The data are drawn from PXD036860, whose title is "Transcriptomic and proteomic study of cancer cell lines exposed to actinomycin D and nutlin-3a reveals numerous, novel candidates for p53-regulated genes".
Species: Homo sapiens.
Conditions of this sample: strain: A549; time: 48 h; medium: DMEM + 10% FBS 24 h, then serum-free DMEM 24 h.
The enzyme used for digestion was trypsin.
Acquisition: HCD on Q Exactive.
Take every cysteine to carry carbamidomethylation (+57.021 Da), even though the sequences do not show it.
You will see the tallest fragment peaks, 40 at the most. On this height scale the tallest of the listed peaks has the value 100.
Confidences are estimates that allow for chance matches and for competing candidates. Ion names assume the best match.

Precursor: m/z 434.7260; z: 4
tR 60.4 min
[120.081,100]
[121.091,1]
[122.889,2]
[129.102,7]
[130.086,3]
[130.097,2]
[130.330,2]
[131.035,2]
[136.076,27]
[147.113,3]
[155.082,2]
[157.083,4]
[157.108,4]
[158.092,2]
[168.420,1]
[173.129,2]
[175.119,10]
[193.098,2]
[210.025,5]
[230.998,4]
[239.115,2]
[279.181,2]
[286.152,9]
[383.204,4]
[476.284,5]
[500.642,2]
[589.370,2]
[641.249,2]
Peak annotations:
- y1, 175.119
- y4, 476.284
- y5, 589.370
- b2, 286.152
- b3, 383.204
- y1-H2O, 157.108
- y1-NH3, 158.092
- internal-TH, 239.115
- immonium F, 120.081
- immonium Y, 136.076
Suggested sequence: REPFTDTHYLSLTR - 90%
Modifications: none
Calculated mass: 1734.8689 Da
Matched intensity: 78%
From protein: Beta-1,3-galactosyl-O-glycosyl-glycoprotein beta-1,6-N-acetylglucosaminyltransferase 3 (GCNT3, O95395)
Organism: Homo sapiens
Stretches of unproven order: R1-E2, F4-Y9, S11-T13